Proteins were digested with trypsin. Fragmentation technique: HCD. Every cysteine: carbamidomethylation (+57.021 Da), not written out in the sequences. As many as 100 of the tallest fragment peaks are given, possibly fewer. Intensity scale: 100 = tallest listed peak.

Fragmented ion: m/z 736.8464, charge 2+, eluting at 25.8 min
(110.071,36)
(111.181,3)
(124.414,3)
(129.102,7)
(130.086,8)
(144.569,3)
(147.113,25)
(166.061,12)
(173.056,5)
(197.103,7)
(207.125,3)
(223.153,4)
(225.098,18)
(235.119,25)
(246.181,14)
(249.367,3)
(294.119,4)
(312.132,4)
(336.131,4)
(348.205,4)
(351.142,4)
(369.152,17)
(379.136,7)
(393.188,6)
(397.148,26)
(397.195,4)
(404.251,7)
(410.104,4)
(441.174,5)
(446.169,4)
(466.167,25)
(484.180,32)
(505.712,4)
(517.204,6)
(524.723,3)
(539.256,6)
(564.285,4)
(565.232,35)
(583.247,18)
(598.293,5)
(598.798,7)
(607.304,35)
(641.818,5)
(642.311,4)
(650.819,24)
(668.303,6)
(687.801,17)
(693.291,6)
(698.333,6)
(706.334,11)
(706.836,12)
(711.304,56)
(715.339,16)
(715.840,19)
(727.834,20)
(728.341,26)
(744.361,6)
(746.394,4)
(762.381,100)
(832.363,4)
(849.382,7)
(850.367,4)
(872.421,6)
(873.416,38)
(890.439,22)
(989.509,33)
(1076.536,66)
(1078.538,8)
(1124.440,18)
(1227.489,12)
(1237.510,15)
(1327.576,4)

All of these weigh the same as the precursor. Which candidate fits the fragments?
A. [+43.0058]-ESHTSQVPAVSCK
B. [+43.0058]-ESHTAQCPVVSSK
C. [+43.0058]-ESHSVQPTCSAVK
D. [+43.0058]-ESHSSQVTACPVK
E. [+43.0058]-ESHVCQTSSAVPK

Option C.

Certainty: very high, 99%
Peak annotations:
- 110.071: Imm-H
- 129.102: y1-H2O
- 130.086: y1-NH3
- 147.113: y1
- 173.056: b1
- 197.103: internal SH-CO
- 225.098: internal SH
- 246.181: y2
- 294.119: internal SHS-H2O
- 312.132: internal SHS
- 369.152: a3
- 379.136: b3-H2O
- 397.148: b3
- 404.251: y4
- 446.169: internal PTCS
- 466.167: b4-H2O
- 484.180: b4
- 517.204: internal PTCSA
- 564.285: y5
- 565.232: b5-H2O
- 583.247: b5
- 598.293: y11-H2O^2
- 598.798: y11-NH3^2
- 607.304: y11^2
- 641.818: y12-H2O^2
- 642.311: y12-NH3^2
- 650.819: y12^2
- 693.291: b6-H2O
- 711.304: b6
- 727.834: precursor-H2O^2
- 728.341: precursor-H2O^2 iso1
- 762.381: y7
- 872.421: y8-H2O
- 873.416: y8-NH3
- 890.439: y8
- 989.509: y9
- 1076.536: y10